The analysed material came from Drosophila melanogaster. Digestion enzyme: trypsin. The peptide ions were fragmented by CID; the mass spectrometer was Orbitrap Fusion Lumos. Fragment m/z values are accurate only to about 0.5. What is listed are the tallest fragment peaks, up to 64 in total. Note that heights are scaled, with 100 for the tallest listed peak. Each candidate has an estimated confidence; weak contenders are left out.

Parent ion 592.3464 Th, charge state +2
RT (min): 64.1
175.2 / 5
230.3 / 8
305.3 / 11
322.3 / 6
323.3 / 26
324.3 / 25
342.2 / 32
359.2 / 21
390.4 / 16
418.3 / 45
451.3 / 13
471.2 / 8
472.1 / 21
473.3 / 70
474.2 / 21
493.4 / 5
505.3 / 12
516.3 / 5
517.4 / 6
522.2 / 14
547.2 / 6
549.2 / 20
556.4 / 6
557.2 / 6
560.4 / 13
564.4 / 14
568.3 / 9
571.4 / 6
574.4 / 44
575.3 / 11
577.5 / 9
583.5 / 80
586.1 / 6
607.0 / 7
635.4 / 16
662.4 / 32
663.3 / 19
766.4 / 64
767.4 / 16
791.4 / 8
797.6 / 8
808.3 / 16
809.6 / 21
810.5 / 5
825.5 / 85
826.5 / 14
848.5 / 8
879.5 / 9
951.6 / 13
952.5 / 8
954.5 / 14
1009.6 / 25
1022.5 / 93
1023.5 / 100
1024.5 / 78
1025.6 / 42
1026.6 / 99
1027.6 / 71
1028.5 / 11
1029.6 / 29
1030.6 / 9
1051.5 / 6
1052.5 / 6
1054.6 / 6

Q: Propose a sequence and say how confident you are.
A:
  [TMTpro]-IMLYPSR (very likely, 95%)

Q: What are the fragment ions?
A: 175.2 y1 | 342.2 y3-NH3 | 359.2 y3 | 390.4 a1 | 418.3 b1 | 505.3 y4-NH3 | 522.2 y4 | 549.2 b2 | 583.5 parent-H2O++ | 635.4 y5 | 662.4 b3 | 766.4 y6 | 767.4 y6 13C | 825.5 b4 | 826.5 b4 13C | 1009.6 b6

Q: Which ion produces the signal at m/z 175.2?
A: The ion at m/z 175.2 is y1, corresponding to the last residue (R), charge 1+.